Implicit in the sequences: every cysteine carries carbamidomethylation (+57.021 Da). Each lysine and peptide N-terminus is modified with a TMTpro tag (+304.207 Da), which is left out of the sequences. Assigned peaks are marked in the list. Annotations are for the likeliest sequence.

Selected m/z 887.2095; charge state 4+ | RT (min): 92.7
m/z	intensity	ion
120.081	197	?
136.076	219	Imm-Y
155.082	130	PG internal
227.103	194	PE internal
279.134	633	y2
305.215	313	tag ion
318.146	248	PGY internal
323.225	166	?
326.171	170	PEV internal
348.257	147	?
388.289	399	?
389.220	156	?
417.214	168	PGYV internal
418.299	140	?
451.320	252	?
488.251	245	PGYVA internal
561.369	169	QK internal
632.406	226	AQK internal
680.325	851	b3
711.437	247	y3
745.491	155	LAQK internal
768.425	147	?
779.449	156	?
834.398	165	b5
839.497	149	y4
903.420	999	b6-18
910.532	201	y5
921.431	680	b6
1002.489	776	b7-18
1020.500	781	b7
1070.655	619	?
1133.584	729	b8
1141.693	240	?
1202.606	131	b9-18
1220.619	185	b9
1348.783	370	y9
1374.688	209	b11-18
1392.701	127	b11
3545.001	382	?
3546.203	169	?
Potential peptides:
1. MEDPGSVLSTACGTPGYVAPEVLAQKPY - 90%
PTMs: only the fixed ones; Chemical formula: C145[13C]14H251N33[15N]4O49S2; Calculated monoisotopic mass: 3544.8079 Da; Explained intensity: 75%; Bond coverage: 12 of 27; Measured neutral mass: 3544.809 Da; Order not fixed by the main ion series: M1-D3, P4-G5, T10-A11, C12-A19, P20-L23, P27-Y28

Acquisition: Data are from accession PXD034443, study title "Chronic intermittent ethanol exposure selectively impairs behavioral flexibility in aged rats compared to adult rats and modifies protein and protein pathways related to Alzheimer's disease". Sample from Rattus norvegicus. Sample details: material: hippocampus; time: aged (70 weeks old at start); tmt mix: ethanol gavage and water gavage rats; fraction: 1. Protease: trypsin. For these measurements the instrument was Q Exactive HF.